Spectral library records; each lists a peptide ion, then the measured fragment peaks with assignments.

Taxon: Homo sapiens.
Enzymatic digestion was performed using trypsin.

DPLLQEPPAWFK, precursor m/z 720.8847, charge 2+
(223.81,4)
(252.14,6)
(258.11,4)
(266.15,6) internal PPA
(292.44,5)
(318.19,7)
(326.17,57) b3
(327.17,10)
(328.18,8)
(378.22,4)
(411.23,4)
(411.26,8) a4
(438.56,4)
(439.26,26) b4
(451.77,4)
(473.29,5)
(480.26,14) y3
(493.24,4) y8-NH3++
(493.25,4)
(501.04,4)
(504.25,5)
(512.40,4)
(523.24,5)
(535.26,5)
(543.74,4)
(565.28,4)
(567.32,35) b5
(568.30,6)
(571.31,6)
(583.27,7)
(596.32,5)
(602.34,7)
(619.31,5)
(639.96,5)
(648.35,13) y5
(649.24,4)
(696.36,47) b6
(700.34,7)
(711.88,7) p-H2O++
(715.40,9)
(727.39,7)
(745.41,100) y6
(745.46,4)
(746.45,4)
(822.42,4)
(838.43,8)
(856.43,5) y7-H2O
(864.46,5)
(874.45,37) y7
(875.44,5)
(927.56,5)
(937.49,6)
(968.45,4)
(984.50,13) y8-H2O
(985.48,33) y8-NH3
(1002.51,48) y8
(1043.54,4)
(1043.60,6)
(1115.59,30) y9
(1115.63,4)
(1228.67,10) y10
(1228.70,4)
(1229.70,4)
(1330.63,4)
Confidence in the match: 0.99